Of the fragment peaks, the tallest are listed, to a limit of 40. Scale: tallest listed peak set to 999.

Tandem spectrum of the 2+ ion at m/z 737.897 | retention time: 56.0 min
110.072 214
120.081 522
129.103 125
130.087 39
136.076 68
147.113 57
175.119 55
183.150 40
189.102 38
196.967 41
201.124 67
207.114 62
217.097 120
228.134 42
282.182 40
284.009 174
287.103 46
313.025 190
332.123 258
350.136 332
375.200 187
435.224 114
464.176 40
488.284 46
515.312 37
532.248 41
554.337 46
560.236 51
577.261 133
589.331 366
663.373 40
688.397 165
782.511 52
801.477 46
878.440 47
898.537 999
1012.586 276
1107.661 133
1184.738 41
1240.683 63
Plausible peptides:
- FSDLNPLVTLGGNK (prob. 99%)
Calculated monoisotopic mass: 1473.7827 Da
Matched intensity: 76%
Cleavages seen: 10 of 13
Protein: NAD-capped RNA hydrolase NUDT12 (NUDT12, Q9BQG2)
Residues: 153-166
Organism: Homo sapiens
Measured neutral mass: 1473.779 Da
Residues whose order the peaks leave open: F1-S2, G11-N13
Labelled peaks: 120.081 -> F immonium | 129.103 -> y1-H2O | 130.087 -> y1-NH3 | 147.113 -> y1 | 201.124 -> int. VT | 207.114 -> a2 | 217.097 -> b2-H2O | 228.134 -> int. LN | 332.123 -> b3-H2O | 350.136 -> b3 | 375.200 -> y4 | 488.284 -> y5 | 554.337 -> y11-H2O²⁺ | 560.236 -> b5-NH3 | 577.261 -> b5 | 589.331 -> y6 | 688.397 -> y7 | 801.477 -> y8 | 898.537 -> y9 | 1012.586 -> y10 | 1107.661 -> y11-H2O | 1240.683 -> y12

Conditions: Taxonomy: Homo sapiens. Frag. method: HCD.